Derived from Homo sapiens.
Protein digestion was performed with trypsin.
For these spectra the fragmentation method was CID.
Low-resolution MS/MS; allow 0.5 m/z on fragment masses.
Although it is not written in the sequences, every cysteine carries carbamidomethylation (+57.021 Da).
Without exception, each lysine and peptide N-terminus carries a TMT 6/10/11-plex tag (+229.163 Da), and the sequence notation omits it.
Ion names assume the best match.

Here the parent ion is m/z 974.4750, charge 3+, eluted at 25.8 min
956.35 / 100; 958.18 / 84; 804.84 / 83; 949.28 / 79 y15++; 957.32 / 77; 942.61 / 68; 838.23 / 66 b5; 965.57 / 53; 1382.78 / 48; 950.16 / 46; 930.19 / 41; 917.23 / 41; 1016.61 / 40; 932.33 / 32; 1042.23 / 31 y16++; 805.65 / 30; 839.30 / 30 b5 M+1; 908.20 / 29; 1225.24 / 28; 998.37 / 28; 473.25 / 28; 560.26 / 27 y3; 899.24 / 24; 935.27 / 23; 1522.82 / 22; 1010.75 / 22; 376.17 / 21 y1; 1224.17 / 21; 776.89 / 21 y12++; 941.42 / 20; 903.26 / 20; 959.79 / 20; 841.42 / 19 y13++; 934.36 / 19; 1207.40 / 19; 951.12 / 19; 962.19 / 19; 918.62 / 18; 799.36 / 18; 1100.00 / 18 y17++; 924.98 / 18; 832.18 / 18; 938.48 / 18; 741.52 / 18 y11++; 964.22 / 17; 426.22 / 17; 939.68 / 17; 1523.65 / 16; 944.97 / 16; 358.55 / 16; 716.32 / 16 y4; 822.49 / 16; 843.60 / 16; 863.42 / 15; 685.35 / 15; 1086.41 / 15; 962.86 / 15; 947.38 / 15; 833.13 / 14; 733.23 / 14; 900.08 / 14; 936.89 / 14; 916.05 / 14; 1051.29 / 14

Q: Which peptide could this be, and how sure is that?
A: GYWSDWSEEASGITYEDRPSK - 0.99

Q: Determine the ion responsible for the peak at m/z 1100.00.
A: The ion observed at m/z 1100.00 is y17++. It represents the last 17 residues (DWSEEASGITYEDRPSK), charge 2+.

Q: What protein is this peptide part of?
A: Interleukin-6 receptor subunit beta (IL6ST, P40189), residues 308 to 328.

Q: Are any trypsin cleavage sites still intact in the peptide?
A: No missed sites.